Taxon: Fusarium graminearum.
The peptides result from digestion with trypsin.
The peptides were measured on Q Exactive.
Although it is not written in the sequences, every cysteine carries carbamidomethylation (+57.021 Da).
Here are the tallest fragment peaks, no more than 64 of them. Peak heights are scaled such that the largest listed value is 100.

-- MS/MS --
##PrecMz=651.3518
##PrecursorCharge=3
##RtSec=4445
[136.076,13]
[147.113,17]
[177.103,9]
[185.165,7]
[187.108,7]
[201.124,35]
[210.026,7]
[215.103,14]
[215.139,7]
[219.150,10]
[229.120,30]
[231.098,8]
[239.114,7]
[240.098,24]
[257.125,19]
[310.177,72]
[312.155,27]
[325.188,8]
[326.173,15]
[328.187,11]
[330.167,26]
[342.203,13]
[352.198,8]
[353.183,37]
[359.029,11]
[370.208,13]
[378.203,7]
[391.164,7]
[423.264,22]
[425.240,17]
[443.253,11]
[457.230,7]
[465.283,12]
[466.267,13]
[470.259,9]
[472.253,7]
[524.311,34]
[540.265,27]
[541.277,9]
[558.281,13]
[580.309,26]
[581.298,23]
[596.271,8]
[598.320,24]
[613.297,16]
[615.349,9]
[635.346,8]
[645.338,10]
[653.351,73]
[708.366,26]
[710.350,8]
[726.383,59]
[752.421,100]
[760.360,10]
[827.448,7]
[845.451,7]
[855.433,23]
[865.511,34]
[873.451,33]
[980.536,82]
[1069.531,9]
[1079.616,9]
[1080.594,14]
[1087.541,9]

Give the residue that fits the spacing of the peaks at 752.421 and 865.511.
Spacing 113.090 -> leucine or isoleucine (L/I), residue mass 113.084.

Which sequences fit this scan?
QQLLDAGFVDIVETIYK
Confidence: very strong

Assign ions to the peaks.
mz,ion
136.08,imm Y
147.11,y1
187.11,int VD-28
201.12,int LD-28
215.10,int VD
215.14,int TI
229.12,int LD
231.10,int ET
239.11,b2-18
240.10,b2-17
257.13,b2
310.18,y2
312.16,int VET-18
328.19,int VDI
330.17,int VET
342.20,int LLD
352.20,b3-18
353.18,b3-17
370.21,b3
378.20,int TIY
391.16,int DAGF
423.26,y3
443.25,int IVET
457.23,int DIVE
465.28,b4-18
466.27,b4-17
524.31,y4
580.31,b5-18
581.30,b5-17
598.32,b5
635.35,y5-18
645.34,p-18^3+
653.35,y5
708.37,b7-18
726.38,b7
752.42,y6
845.45,a8
855.43,b8-18
865.51,y7
873.45,b8
980.54,y8
1069.53,b10-18
1079.62,y9
1087.54,b10

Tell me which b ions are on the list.
b2, b3, b5, b7, b8 and b10.

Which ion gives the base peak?
It is y6 at m/z 752.421: the last 6 residues (VETIYK), charge 1+.

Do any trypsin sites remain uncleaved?
Missed cleavages: none.

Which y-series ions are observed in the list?
y1, y2, y3, y4, y5, y6, y7, y8 and y9.